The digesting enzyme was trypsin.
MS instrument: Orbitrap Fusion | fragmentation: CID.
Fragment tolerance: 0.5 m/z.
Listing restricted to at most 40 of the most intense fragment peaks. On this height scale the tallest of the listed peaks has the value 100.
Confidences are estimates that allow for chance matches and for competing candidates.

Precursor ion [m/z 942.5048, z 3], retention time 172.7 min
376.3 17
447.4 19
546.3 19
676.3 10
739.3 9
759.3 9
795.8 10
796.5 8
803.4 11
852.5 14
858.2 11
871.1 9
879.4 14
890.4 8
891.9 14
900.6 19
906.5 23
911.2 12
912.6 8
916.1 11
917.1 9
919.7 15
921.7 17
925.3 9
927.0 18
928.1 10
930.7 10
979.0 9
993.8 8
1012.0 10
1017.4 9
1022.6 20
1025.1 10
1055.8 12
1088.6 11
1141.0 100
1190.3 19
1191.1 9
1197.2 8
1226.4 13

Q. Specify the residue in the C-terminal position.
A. K, that is, lysine.

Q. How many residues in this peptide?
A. Residue count: 20.

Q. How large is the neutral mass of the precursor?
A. 2824.493 Da [(m/z − 1.00728) × 3].

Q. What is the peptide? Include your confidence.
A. [TMT6plex]-EK[Acetyl]FPEADPYEIIESFNVVAK[TMT6plex]
Chance of being right: 99%
Runners-up: nothing close

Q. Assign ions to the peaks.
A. y1 = 376.3, y2 = 447.4, y3 = 546.3, b3 = 676.3, b10 2+ or y11 2+ = 739.3, y5 = 759.3, b11 2+ = 795.8, b12 2+ = 852.5, y6 = 906.5, y14 2+ = 927.0, y7 = 993.8, b15-H2O 2+ = 1025.1, b7 = 1088.6, b17 2+ = 1141.0, b18 2+ = 1190.3

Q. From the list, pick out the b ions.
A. b3, b7, b11, b12, b17 and b18.